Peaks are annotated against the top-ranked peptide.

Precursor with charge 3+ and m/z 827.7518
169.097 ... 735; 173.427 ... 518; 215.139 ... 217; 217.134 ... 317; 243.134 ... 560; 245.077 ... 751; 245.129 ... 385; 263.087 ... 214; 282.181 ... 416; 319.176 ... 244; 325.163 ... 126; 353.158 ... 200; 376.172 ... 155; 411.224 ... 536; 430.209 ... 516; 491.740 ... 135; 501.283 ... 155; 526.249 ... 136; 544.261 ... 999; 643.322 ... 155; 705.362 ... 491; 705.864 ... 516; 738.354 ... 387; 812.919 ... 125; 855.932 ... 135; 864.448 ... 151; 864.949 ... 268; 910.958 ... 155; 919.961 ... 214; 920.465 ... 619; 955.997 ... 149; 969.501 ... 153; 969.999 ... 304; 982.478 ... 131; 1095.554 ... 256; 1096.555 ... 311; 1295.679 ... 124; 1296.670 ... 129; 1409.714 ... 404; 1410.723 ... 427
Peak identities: 263.087 is y(2) | 376.172 is y(3) | 544.261 is y(5) | 643.322 is y(6) | 353.158 is b(4) | 738.354 is b(7) | 982.478 is b(9) | 491.740 is b(9) 2+ | 1095.554 is b(10) | 1295.679 is b(12) | 1409.714 is b(13) | 705.362 is b(13) 2+ | 855.932 is b(16) 2+ | 919.961 is b(17) 2+ | 969.501 is b(18) 2+ | 245.077 is y(2)-H2O | 526.249 is y(5)-H2O | 910.958 is b(17)-H2O 2+ | 325.163 is a(4) | 169.097 is int. PA | 215.139 is int. LE-CO | 217.134 is int. PF-CO | 243.134 is int. LE | 245.129 is int. PF | 282.181 is int. PAL | 411.224 is int. PALE | 430.209 is int. PFGQ | 705.864 is b(13) 2+ isotope | 969.999 is b(18) 2+ isotope | 1096.555 is b(10) isotope | 1410.723 is b(13) isotope
Ranking:
  SGAHKQEPFISLNPFGQVPALED: very high
Modified residues: none
Molecular formula: C112H169N29O35
Theoretical neutral mass: 2480.2336 Da
Precursor error: -0.0 ppm
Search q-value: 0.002
Protein: glutathione transferase (BVRB_8g201810, A0A0J8E0F9)
Position in protein: 37-59
Protein's organism: Beta vulgaris
Observed mass: 2480.234 Da
Cleavage: one end was not made by the enzyme

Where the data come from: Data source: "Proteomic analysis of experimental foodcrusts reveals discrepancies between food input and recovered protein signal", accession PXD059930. The protease here was trypsin. Fragmentation was carried out by HCD, with Orbitrap Fusion as the instrument.